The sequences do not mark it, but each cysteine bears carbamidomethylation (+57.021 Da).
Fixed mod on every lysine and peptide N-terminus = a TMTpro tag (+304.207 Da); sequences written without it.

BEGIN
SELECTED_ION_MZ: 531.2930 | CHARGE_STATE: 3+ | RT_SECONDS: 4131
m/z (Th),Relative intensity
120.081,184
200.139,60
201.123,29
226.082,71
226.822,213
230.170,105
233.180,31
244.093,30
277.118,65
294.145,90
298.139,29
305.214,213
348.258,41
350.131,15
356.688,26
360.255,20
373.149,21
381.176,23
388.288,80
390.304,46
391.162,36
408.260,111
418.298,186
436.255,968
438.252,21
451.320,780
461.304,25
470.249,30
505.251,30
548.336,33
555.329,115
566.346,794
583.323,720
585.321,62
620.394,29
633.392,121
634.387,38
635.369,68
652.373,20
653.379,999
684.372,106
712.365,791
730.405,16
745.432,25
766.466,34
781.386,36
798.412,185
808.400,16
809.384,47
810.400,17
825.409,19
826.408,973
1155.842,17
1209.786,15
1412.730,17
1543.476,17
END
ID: MFENLSDK, very strong, 99%
Mods: only the fixed ones | Molecular formula: C58[13C]14H116N12[15N]4O21S | Theoretical neutral mass: 1590.8573 Da | Share of listed intensity explained: 83% | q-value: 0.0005
Fragment assignments:
mz,ion
120.08,imm(F)
201.12,internal-LS
226.08,internal-EN-H2O
244.09,internal-EN
277.12,internal-FE
305.21,cleaved tag
373.15,internal-FEN-H2O
391.16,internal-FEN
408.26,a1
436.26,b1
451.32,y1
548.34,y2-H2O
555.33,a2
566.35,y2
583.32,b2
635.37,y3-H2O
653.38,y3
684.37,a3
712.37,b3
766.47,y4
798.41,a4
808.40,b4-H2O
809.38,b4-NH3
826.41,b4

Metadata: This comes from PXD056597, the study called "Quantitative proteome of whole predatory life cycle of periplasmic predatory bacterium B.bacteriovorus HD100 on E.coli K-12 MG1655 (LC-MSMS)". Taxon: Bdellovibrio bacteriovorus HD100. Proteins were proteolysed with trypsin. The measurements were made on Orbitrap Fusion Lumos.